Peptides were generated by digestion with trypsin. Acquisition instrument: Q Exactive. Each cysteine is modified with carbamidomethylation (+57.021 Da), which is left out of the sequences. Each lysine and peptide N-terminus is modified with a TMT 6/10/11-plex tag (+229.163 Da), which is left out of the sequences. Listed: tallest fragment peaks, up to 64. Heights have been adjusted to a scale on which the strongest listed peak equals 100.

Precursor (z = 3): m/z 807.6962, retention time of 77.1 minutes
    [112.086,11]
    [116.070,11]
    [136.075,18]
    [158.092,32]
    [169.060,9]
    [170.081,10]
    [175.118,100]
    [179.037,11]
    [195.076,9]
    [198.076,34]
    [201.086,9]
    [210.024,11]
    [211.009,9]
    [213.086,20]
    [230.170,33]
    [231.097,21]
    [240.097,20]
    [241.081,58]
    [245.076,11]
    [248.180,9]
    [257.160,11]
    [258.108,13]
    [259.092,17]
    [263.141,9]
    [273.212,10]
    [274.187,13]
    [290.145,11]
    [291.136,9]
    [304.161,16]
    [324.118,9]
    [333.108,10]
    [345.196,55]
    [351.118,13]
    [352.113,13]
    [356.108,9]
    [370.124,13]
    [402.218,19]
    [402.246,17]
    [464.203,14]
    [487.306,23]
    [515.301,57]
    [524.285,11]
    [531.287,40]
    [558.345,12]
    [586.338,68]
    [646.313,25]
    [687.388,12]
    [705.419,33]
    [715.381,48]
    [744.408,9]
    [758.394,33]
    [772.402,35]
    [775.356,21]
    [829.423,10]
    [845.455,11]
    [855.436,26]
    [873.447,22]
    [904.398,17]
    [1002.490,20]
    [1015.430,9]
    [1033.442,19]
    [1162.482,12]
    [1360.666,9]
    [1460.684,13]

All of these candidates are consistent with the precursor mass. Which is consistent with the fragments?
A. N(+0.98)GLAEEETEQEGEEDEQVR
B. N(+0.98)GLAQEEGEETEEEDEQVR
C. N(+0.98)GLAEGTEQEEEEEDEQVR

Answer: C
How many b and y ions does each candidate match? 13 for A, 12 for B and 17 for C.

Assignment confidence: firm
Peaks accounted for: [(112.086, "imm. R-NH3"), (158.092, "y1-NH3"), (175.118, "y1"), (201.086, "internal AE"), (213.086, "internal TE-H2O"), (230.170, "intact tag"), (231.097, "internal TE"), (240.097, "internal EQ-H2O"), (241.081, "internal EE-H2O"), (245.076, "internal ED"), (257.160, "y2-NH3"), (258.108, "internal EQ"), (259.092, "internal EE"), (274.187, "y2"), (345.196, "b1"), (402.218, "b2"), (402.246, "y3"), (487.306, "a3"), (515.301, "b3"), (531.287, "y4"), (558.345, "a4"), (586.338, "b4"), (646.313, "y5"), (687.388, "a5"), (715.381, "b5"), (744.408, "a6"), (772.402, "b6"), (775.356, "y6"), (845.455, "a7"), (855.436, "b7-H2O"), (873.447, "b7"), (904.398, "y7"), (1002.490, "b8"), (1015.430, "y8-H2O"), (1033.442, "y8"), (1162.482, "y9")]